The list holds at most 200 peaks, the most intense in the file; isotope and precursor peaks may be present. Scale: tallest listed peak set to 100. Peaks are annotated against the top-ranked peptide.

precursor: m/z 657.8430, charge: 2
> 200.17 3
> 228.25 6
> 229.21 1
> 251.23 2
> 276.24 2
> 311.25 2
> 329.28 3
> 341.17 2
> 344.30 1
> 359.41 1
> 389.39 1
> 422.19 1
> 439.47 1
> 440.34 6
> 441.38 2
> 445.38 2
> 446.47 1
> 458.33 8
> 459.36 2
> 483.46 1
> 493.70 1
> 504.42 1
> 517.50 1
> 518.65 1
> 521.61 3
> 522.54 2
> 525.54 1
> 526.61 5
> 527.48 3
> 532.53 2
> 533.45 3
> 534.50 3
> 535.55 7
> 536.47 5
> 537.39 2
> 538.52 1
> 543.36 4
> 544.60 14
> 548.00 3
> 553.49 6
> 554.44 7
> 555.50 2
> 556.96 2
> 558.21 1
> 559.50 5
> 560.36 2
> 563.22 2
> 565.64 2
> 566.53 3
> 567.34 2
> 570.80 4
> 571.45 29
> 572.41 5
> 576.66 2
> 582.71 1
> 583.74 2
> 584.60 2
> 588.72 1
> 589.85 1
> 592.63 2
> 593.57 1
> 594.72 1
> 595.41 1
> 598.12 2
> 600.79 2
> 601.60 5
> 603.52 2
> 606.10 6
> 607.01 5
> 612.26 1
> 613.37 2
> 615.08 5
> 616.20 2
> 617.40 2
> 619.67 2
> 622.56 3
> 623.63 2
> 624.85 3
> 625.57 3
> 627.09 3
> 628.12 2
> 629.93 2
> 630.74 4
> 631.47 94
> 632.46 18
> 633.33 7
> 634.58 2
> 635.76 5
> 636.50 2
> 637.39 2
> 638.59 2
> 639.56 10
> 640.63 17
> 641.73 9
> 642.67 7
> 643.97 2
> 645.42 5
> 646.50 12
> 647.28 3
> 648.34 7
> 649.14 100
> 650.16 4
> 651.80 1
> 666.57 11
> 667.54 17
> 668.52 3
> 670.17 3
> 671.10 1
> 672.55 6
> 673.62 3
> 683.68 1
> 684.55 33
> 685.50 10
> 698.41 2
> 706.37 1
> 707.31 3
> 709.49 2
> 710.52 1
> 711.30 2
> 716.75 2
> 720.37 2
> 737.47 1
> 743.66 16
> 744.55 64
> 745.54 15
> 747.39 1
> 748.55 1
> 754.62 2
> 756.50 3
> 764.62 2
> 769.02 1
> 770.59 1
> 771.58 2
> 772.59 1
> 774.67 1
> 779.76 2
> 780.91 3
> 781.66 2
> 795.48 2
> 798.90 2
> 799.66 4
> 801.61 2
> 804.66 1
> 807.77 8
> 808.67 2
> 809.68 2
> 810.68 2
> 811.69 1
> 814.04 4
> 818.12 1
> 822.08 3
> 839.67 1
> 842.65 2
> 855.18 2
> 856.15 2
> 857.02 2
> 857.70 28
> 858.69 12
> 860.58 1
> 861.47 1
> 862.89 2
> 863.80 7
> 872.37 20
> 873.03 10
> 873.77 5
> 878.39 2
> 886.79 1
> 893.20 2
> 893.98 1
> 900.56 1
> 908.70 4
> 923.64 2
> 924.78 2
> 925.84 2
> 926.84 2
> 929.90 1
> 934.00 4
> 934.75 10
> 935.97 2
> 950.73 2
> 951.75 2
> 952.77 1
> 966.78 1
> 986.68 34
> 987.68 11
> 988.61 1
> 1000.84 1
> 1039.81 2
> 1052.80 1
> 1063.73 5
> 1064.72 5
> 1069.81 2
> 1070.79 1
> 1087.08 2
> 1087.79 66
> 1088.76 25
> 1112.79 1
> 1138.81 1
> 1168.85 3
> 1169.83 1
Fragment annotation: y2 = 276.24 | y4 = 534.50 | y5 = 631.47 | y6 = 744.55 | y7 = 857.70 | y8 = 986.68 | y9 = 1087.79 | y9^2 = 544.60 | b2 = 228.25 | b3 = 329.28 | b4 = 458.33 | b5 = 571.45 | b6 = 684.55 | b3-H2O = 311.25 | b4-H2O = 440.34 | b5-H2O = 553.49 | b5-NH3 = 554.44 | b6-H2O = 666.57 | b6-NH3 = 667.54 | p-H2O^2 = 649.14 | b4 13C = 459.36 | b5-NH3 13C = 555.50 | b5 13C = 572.41 | y5 13C = 632.46 | b6-NH3 13C = 668.52 | b6 13C = 685.50 | y6 13C = 745.54 | y7 13C = 858.69 | y8 13C = 987.68 | y9 13C = 1088.76
First choice: NLTEILPEEEK, confident, 99%
Elemental formula: C57H95N13O22
Precursor mass error: -0.0 ppm
Explained intensity: 56%
Backbone bonds with an ion: 7 of 10
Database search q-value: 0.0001
Protein: TCTP domain-containing protein (SELMODRAFT_161252, D8SHD6)
Neutral mass: 1313.671 Da
Residues the ladder does not order: N1-L2, E10-K11

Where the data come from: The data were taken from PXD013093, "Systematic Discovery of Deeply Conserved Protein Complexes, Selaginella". The sample under study is from Selaginella moellendorffii. Sample details: run type: fraction series; material: green tissue; extract: native protein extract, size exclusion chromatography; fraction: SEC fraction 26. The digesting enzyme was trypsin. The instrument used was Orbitrap Fusion Lumos. Fragment masses are of low resolution, good to about 0.5 m/z.